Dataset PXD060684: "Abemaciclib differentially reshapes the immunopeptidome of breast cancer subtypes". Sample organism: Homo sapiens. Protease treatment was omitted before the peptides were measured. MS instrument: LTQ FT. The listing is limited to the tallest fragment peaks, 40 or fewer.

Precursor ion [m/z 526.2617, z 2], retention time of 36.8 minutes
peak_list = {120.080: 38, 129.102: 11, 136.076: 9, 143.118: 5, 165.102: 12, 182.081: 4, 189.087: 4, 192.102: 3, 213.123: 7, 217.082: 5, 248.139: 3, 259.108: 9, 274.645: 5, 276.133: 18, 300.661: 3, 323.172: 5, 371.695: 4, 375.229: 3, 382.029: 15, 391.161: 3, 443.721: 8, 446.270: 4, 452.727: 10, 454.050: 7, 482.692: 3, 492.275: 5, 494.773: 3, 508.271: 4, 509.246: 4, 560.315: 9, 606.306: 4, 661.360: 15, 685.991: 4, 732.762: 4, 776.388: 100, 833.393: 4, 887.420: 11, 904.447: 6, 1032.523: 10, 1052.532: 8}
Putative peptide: FQDTNARSL (99%)
Theoretical neutral mass: 1050.5094 Da
Precursor error: -0.5 ppm
Share of listed intensity explained: 63%
Backbone bonds with an ion: 6 of 8
Protein match: UV-stimulated scaffold protein A (UVSSA, Q2YD98)
Taxon: Homo sapiens
Fragment ions: [(446.270, "y(4)"), (560.315, "y(5)"), (661.360, "y(6)"), (776.388, "y(7)"), (904.447, "y(8)"), (452.727, "y(8)(2+)"), (276.133, "b(2)"), (391.161, "b(3)"), (833.393, "b(7)"), (887.420, "y(8)-NH3"), (443.721, "y(8)-H2O(2+)"), (259.108, "b(2)-NH3"), (248.139, "a(2)"), (189.087, "internal DT-CO"), (217.082, "internal DT"), (120.080, "imm F")]